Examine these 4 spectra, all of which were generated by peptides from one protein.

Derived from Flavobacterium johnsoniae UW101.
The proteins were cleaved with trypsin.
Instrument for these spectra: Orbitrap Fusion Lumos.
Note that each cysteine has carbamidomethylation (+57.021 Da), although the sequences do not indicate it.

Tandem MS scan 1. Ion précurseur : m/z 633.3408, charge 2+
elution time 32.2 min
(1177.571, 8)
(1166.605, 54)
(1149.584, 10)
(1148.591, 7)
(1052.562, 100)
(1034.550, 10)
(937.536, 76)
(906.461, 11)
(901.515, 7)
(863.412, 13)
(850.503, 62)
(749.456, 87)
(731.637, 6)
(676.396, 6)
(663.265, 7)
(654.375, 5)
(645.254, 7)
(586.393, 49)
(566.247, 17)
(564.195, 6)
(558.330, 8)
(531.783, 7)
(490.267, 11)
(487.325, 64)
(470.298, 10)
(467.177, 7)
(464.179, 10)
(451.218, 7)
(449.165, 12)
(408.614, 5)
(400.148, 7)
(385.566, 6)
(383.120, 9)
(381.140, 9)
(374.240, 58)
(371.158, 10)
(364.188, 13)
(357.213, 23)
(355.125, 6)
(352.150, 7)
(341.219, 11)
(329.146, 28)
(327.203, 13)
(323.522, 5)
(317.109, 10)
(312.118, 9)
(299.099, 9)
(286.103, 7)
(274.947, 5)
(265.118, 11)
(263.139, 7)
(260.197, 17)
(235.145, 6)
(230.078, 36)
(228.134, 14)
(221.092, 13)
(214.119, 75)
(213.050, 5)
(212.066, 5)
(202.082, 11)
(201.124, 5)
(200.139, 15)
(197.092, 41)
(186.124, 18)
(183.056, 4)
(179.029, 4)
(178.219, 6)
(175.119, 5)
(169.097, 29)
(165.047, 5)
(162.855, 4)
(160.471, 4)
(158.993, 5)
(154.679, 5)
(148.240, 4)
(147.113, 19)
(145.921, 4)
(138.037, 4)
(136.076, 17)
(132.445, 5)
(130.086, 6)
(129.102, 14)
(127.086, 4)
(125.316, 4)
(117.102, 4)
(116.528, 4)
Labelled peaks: 147.113: y1 | 260.197: y2 | 374.240: y3 | 487.325: y4 | 586.393: y5 | 749.456: y6 | 850.503: y7 | 937.536: y8 | 1052.562: y9 | 1166.605: y10 | 214.119: b2 | 329.146: b3 | 129.102: y1-H2O | 130.086: y1-NH3 | 357.213: y3-NH3 | 470.298: y4-NH3 | 1034.550: y9-H2O | 1148.591: y10-H2O | 1149.584: y10-NH3 | 197.092: b2-NH3 | 312.118: b3-NH3 | 663.265: b6-NH3 | 186.124: a2 | 200.139: LN-CO internal | 202.082: ND-CO internal | 228.134: LN internal | 230.078: ND internal | 235.145: YV-CO internal | 263.139: YV internal | 265.118: TY internal | 299.099: NDS-H2O internal | 317.109: NDS internal | 327.203: VLN internal | 341.219: LNI internal | 352.150: STY internal | 364.188: TYV internal | 451.218: STYV internal | 467.177: DSTY internal | 490.267: YVLN internal | 136.076: imm(Y)
First choice: VNDSTYVLNIK [confident, 99%]

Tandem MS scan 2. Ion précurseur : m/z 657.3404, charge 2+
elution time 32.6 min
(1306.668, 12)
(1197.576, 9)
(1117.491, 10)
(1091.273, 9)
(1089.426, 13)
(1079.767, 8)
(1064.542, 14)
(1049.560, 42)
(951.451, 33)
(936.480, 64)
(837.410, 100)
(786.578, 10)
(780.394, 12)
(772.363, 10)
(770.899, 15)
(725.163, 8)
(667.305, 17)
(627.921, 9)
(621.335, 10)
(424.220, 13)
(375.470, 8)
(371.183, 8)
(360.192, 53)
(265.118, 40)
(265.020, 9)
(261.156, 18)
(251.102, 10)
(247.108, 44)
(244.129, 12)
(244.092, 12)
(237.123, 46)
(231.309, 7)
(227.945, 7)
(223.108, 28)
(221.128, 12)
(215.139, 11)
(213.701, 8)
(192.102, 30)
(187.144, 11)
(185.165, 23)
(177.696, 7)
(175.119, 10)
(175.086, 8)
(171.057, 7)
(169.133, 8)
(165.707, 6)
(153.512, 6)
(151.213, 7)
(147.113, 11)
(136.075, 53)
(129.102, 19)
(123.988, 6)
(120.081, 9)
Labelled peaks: 147.113: y1 | 261.156: y2 | 424.220: y3 | 667.305: y5 | 780.394: y6 | 837.410: y7 | 936.480: y8 | 1049.560: y9 | 265.118: b2 | 129.102: y1-H2O | 244.129: y2-NH3 | 247.108: b2-H2O | 360.192: b3-H2O | 237.123: a2 | 187.144: TI-CO internal | 215.139: TI internal | 244.092: NE internal | 136.075: imm(Y)
First choice: YTIVGLNEYNK [confident, 99%]

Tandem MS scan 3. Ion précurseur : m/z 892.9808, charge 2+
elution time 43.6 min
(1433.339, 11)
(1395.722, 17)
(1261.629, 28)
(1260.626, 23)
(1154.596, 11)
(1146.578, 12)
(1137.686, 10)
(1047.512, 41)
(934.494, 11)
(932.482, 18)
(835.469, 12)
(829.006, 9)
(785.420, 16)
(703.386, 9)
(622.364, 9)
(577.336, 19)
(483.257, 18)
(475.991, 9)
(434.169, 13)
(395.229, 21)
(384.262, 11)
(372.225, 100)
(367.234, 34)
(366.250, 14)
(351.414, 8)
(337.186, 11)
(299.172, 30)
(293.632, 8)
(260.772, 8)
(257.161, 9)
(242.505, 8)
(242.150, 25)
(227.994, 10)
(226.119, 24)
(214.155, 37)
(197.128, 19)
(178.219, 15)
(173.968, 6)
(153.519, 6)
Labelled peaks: 372.225: y3 | 785.420: y7 | 932.482: y8 | 1047.512: y9 | 1146.578: y10 | 1260.626: y11 | 242.150: b2 | 299.172: b3 | 257.161: y2-H2O | 483.257: y4-H2O | 395.229: b4-NH3 | 835.469: b8-H2O | 1154.596: b11-NH3 | 1395.722: b13-H2O | 214.155: a2 | 226.119: PQ internal | 434.169: DFGN internal | 1261.629: y11+i
First choice: QLGLLNVDFGNIEPQK [confident, 99%]

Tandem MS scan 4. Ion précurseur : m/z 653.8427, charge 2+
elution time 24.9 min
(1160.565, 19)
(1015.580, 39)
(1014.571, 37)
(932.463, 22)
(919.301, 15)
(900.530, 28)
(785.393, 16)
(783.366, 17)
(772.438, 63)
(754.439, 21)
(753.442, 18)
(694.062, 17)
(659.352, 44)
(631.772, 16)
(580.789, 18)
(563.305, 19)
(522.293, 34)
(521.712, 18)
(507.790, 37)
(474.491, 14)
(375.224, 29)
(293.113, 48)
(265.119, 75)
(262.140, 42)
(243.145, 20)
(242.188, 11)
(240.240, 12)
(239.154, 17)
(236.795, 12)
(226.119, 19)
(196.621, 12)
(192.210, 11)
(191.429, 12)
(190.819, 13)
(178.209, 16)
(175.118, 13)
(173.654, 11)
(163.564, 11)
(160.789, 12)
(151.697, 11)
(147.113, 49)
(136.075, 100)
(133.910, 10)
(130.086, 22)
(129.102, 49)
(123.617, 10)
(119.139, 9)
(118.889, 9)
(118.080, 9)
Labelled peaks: 147.113: y1 | 262.140: y2 | 375.224: y3 | 522.293: y4 | 659.352: y5 | 772.438: y6 | 900.530: y7 | 1014.571: y8 | 507.790: y8(2+) | 293.113: b2 | 785.393: b6 | 932.463: b7 | 1160.565: b9 | 580.789: b9(2+) | 129.102: y1-H2O | 130.086: y1-NH3 | 563.305: y9-H2O(2+) | 265.119: a2 | 242.188: KL internal | 243.145: NK internal | 136.075: imm(Y) | 1015.580: y8+i
First choice: YENKLHFLDK [confident, 99%]

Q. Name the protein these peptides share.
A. Uncharacterized protein (Fjoh_3246, A5FEV3).